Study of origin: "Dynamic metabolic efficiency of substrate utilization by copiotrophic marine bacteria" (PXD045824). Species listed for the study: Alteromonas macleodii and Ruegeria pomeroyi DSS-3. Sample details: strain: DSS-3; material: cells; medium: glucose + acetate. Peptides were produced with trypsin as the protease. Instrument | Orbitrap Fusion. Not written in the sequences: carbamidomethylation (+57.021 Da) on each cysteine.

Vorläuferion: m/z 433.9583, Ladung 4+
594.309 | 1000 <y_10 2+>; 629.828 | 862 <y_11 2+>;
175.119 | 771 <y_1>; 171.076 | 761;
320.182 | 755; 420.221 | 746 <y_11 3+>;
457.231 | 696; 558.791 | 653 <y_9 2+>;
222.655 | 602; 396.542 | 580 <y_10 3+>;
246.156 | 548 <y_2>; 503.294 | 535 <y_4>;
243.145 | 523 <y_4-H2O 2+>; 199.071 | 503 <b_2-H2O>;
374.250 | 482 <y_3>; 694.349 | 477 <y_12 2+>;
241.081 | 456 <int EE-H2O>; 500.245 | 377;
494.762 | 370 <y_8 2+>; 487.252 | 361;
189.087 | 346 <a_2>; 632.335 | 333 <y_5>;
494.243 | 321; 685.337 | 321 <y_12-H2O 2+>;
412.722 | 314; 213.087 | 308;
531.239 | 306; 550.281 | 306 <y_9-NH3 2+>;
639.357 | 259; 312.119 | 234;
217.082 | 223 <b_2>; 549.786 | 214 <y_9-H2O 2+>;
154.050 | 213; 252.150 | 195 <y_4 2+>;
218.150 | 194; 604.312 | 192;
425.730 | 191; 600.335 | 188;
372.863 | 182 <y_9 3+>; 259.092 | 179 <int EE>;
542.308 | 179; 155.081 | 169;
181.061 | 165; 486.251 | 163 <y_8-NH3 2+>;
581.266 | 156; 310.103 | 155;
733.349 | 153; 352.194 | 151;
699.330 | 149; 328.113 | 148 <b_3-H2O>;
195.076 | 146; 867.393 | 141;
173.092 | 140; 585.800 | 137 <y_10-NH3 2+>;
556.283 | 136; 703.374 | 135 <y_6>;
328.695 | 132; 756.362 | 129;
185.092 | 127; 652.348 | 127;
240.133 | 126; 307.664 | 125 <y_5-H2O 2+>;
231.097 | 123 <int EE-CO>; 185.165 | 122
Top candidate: ESEEAAQREAEEKAR (firm, 99%)
PTMs: none
Intensity explained: 57%
Organism: Ruegeria pomeroyi
Measured neutral mass: 1731.804 Da